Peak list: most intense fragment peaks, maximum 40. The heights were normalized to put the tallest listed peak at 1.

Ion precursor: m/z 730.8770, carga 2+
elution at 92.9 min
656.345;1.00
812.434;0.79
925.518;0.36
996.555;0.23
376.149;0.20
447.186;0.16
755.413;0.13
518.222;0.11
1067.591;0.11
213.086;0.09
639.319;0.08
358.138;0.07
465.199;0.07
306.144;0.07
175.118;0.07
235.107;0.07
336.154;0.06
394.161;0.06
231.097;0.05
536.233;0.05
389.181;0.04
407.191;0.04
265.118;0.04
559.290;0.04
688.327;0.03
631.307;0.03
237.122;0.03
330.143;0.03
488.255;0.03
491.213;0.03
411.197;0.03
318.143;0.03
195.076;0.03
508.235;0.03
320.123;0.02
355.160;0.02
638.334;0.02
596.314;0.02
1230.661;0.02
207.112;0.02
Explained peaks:
- 175.118: y1
- 207.112: internal-YA-CO
- 213.086: b2-H2O
- 231.097: b2
- 235.107: internal-YA
- 237.122: internal-TY-CO
- 265.118: internal-TY
- 306.144: internal-YAA
- 318.143: internal-TYA-H2O
- 336.154: internal-TYA
- 376.149: b3-H2O
- 394.161: b3
- 407.191: internal-TYAA
- 411.197: internal-PAGNA
- 447.186: b4-H2O
- 465.199: b4
- 488.255: y5
- 508.235: a5
- 518.222: b5-H2O
- 536.233: b5
- 559.290: y6
- 631.307: b6-H2O
- 639.319: y7-NH3
- 656.345: y7
- 688.327: b7-H2O
- 755.413: y8
- 812.434: y9
- 925.518: y10
- 996.555: y11
- 1067.591: y12
- 1230.661: y13
Proposed peptides: {"ETYAALGVPAGNAAR": "99%"}
Chemical formula: C63H101N19O21 | Calculated mass: 1459.7419 Da | Bonds covered: 10 of 14 | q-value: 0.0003 | Residues whose order the peaks leave open: E1-T2, G11-A14

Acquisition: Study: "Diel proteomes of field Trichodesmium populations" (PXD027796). Conditions of this sample: organism: Trichodesmium; material: colonies of mixed morphology; setting: open ocean surface, subtropical Atlantic; extract: SDS protein extract, tryptic digest. Digested with trypsin. Data acquired on Q Exactive HF.